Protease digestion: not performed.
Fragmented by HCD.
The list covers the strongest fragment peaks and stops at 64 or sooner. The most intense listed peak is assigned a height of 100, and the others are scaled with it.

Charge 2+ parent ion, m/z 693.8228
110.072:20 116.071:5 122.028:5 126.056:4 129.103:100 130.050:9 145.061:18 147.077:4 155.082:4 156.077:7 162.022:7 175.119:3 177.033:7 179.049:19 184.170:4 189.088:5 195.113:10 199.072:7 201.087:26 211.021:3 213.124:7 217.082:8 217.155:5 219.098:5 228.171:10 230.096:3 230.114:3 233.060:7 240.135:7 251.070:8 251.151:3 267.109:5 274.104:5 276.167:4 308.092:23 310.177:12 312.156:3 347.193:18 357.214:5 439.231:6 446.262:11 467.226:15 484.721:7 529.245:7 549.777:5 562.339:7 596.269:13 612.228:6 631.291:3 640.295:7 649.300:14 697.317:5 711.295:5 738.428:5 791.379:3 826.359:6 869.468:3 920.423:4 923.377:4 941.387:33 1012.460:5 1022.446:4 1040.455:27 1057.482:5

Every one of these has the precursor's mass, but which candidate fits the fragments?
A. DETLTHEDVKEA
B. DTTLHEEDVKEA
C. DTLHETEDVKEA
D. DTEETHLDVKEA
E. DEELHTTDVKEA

C

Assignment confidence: 99%
Fragment ions: 941.387: b8 | 1040.455: b9 | 201.087: y2-H2O | 110.072: immonium H | 347.193: y3 | 467.226: b4 | 649.300: b11²⁺ | 596.269: b5 | 446.262: y4 | 228.171: VK internal | 217.082: b2 | 529.245: y9²⁺ | 640.295: b11-H2O²⁺ | 199.072: b2-H2O | 439.231: a4 | 826.359: b7 | 1057.482: y9 | 1012.460: a9 | 357.214: VKE internal | 189.088: a2 | 697.317: b6 | 267.109: HE internal | 219.098: y2 | 1022.446: b9-H2O | 920.423: y8 | 923.377: b8-H2O | 312.156: b3-H2O | 251.151: LH internal | 791.379: y7